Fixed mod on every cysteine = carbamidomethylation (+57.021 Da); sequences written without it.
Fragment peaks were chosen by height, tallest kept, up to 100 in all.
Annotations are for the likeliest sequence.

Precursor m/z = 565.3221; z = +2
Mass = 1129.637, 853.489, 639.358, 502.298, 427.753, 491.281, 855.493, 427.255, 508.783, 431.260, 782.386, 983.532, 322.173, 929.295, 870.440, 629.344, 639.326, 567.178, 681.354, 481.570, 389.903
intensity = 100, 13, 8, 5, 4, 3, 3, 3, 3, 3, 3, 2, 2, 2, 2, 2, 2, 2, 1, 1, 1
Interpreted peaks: y(4) (431.260); y(5) (502.298); y(6) (639.358); y(7) (853.489); y(8) 2+ (508.783); b(3) (491.281); b(7) (870.440); b(8) (983.532); p (1129.637)
Putative peptide: IYK(hib)HAGNIK
Assignment confidence: good, 90%
Competing matches: none close
Modifications: hydroxyisobutyrylation on K3
Formula: C52H84N14O14
Calculated monoisotopic mass: 1128.6291 Da
Error: +0.4 ppm
Explained intensity: 84%
Source protein: N-alpha-acetyltransferase 15, NatA auxiliary subunit (Naa15, Q80UM3)
Organism: Mus musculus
Residues the ladder does not order: G6-N7

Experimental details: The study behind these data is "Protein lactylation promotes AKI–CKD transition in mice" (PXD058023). Sampled organism(s): Mus musculus. Sample details: material: kidney. enzyme=trypsin. Instrument = timsTOF Pro. Charge deconvolution was applied to those fragments whose charge was readable.